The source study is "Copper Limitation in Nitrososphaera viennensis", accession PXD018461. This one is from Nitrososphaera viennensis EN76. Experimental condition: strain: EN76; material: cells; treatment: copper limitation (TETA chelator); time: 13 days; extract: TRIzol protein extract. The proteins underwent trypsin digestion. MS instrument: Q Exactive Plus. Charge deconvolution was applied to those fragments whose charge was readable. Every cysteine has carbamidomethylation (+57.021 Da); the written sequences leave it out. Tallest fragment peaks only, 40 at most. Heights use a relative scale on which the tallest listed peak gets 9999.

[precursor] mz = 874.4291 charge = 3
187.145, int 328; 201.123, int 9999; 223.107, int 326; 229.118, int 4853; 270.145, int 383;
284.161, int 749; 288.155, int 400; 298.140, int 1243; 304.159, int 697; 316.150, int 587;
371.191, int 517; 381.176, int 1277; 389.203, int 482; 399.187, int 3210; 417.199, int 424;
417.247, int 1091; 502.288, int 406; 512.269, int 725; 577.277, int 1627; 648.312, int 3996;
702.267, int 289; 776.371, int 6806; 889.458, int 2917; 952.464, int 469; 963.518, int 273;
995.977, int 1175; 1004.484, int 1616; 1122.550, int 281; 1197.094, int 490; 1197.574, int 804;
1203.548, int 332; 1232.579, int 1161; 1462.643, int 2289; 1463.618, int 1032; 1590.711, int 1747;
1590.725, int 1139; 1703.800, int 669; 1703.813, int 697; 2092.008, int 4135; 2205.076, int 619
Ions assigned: 201.123 is a2; 229.118 is b2; 288.155 is a3; 298.140 is b3-18; 304.159 is y2; 316.150 is b3; 389.203 is a4; 399.187 is b4-18; 417.199 is b4; 417.247 is y3; 512.269 is b5-18; 577.277 is y4; 648.312 is y5; 776.371 is y6; 889.458 is y7; 952.464 is y16^2; 995.977 is y17^2; 1004.484 is y8; 1197.094 is y21^2; 1232.579 is y10; 1462.643 is y12; 1590.711 is y13; 1703.800 is y14; 2092.008 is y18; 2205.076 is b20
Putative peptide: DLSTLTSSLIKDDNNDIQACLER (0.99)
Mods: only the fixed ones
Mass error: +0.2 ppm
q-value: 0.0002
Protein: Putative phosphate transport regulator (NVIE_0472, A0A060HGD1)
Residues: 31-53
Protein's organism: Nitrososphaera viennensis
Neutral mass: 2620.265 Da